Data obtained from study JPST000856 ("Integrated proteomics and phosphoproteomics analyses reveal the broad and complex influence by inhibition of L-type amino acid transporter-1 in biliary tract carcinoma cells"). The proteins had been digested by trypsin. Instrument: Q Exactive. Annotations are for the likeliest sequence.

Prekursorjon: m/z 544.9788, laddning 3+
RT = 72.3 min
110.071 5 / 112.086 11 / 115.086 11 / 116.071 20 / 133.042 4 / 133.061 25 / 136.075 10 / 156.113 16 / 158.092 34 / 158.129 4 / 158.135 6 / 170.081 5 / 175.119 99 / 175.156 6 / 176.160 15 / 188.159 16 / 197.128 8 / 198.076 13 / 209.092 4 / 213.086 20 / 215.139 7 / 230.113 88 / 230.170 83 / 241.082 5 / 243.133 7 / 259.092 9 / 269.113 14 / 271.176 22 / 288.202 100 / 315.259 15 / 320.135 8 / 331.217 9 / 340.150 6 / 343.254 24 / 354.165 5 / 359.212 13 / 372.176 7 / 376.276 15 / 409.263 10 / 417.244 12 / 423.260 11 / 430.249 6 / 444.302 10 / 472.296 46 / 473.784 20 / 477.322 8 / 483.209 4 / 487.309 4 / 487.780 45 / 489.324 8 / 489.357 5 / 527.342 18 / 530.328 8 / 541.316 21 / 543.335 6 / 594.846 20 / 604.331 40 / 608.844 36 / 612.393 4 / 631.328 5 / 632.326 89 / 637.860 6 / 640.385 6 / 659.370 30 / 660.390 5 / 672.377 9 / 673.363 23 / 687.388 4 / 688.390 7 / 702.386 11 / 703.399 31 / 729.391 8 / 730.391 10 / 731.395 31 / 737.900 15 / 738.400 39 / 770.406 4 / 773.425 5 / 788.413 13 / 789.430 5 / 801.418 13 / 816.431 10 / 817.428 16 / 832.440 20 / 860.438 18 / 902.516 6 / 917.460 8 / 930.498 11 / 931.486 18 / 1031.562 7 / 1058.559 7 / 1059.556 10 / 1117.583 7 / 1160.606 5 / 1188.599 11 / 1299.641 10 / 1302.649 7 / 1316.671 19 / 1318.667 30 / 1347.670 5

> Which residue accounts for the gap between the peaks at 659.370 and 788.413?
The observed gap, 129.043, agrees with the residue mass of glutamate (E), 129.043.

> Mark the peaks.
R-NH3 immonium = 112.086; y1-NH3 = 158.092; y1 = 175.119; cleaved tag = 230.170; y2-NH3 = 271.176; y2 = 288.202; a1 = 331.217; int EEL-H2O = 354.165; b1 = 359.212; int EEL = 372.176; y3 = 417.244; b3(2+) = 423.260; b4(2+) = 487.780; b6(2+) = 608.844; y8(2+) = 637.860; y5 = 659.370; b7(2+) = 673.363; y6-H2O = 770.406; y6 = 788.413; y7 = 917.460

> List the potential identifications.
  [TMT6plex]-EK[TMT6plex]EELEEIR (99%)